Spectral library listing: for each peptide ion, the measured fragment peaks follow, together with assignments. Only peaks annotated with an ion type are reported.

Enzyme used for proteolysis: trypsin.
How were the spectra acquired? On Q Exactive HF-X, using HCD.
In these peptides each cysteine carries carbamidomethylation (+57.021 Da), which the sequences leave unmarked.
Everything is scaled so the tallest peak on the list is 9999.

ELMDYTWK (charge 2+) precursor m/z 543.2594
102.057/1051 = a1,104.055/8222 = immonium M
129.104/2756 = y1-H2O,130.088/1567 = y1-NH3
136.077/3061 = immonium Y,147.115/3840 = y1
159.094/2049 = immonium W,215.142/9999 = a2
219.082/859 = internal MD-CO,225.127/1482 = b2-H2O
243.137/1918 = b2,247.079/2553 = internal MD
288.138/799 = internal TW,333.196/6176 = y2
356.169/2153 = b3-H2O,380.148/1059 = internal DYT
434.246/3840 = y3,471.197/1228 = b4-H2O
511.192/775 = internal MDYT,597.311/5209 = y4
694.328/914 = y5-H2O,712.340/8564 = y5
843.381/6645 = y6
Chance of being right: 0.99

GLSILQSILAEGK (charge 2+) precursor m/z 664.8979
101.073/510 = immonium Q,129.104/1149 = y1-H2O
130.088/533 = y1-NH3,143.120/6596 = a2
147.115/1341 = y1,171.115/4753 = b2
173.131/4714 = internal LS-CO,183.115/653 = internal LS-H2O
185.131/566 = internal LA,199.183/1043 = internal IL-CO
201.126/3635 = internal LS,204.137/4138 = y2
227.178/927 = internal IL,240.137/4863 = b3-H2O
242.153/1615 = internal LQ,258.148/6537 = b3
296.201/898 = internal LSI-H2O,311.177/522 = internal LQS-H2O
314.212/1028 = internal LSI,315.170/1345 = y3-H2O
329.188/840 = internal LQS,333.181/2447 = y3
343.239/1478 = a4,353.222/6655 = b4-H2O
371.235/2351 = b4,404.219/4184 = y4
442.275/774 = internal SILQ,456.325/1204 = a5
466.309/909 = b5-H2O,479.789/720 = y9(2+)
484.319/620 = b5,517.305/3816 = y5
630.389/1838 = y6,717.422/7548 = y7
827.475/1333 = y8-H2O,828.456/3293 = y8-NH3
845.484/6816 = y8,958.568/9999 = y9
1071.650/1235 = y10,1158.689/2381 = y11
Chance of being right: 0.90